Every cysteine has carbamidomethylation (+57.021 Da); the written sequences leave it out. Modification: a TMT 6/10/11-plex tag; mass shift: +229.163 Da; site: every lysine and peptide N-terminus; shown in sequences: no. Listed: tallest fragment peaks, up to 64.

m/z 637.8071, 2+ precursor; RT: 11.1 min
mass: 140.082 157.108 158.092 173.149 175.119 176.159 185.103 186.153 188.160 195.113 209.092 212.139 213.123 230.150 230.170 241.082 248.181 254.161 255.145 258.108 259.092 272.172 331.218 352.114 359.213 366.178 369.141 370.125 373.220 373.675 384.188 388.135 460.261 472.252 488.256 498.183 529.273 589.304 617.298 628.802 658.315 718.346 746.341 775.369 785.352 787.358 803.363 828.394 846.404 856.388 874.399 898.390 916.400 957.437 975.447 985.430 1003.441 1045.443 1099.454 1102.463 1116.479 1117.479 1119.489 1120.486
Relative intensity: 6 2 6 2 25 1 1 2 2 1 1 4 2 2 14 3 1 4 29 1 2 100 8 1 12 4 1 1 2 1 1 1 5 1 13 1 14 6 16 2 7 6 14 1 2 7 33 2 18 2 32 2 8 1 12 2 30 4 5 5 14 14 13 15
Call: EEEEGAEPR
Certainty: 0.99
Molecular formula: C49[13C]4H84N13[15N]O22; Monoisotopic mass: 1273.5989 Da; Explained intensity: 81%; Residues whose order the peaks leave open: none
Fragment ions:
157.108: y(1)-H2O
158.092: y(1)-NH3
175.119: y(1)
230.170: tag ion
241.082: int EE-H2O
254.161: y(2)-H2O
255.145: y(2)-NH3
258.108: int EGA
259.092: int EE
272.172: y(2)
331.218: a(1)
359.213: b(1)
370.125: int EEE-H2O
384.188: y(3)-NH3
388.135: int EEE
460.261: a(2)
472.252: y(4)
488.256: b(2)
529.273: y(5)
589.304: a(3)
617.298: b(3)
628.802: p-H2O(2+)
658.315: y(6)
718.346: a(4)
746.341: b(4)
775.369: a(5)
785.352: b(5)-H2O
787.358: y(7)
803.363: b(5)
846.404: a(6)
856.388: b(6)-H2O
874.399: b(6)
898.390: y(8)-H2O
916.400: y(8)
975.447: a(7)
985.430: b(7)-H2O
1003.441: b(7)

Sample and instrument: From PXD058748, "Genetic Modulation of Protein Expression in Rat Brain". The sample is from Rattus norvegicus. Sample conditions: material: whole brain. The proteins underwent trypsin digestion. Instrument used: Orbitrap Fusion. Fragmentation used: HCD.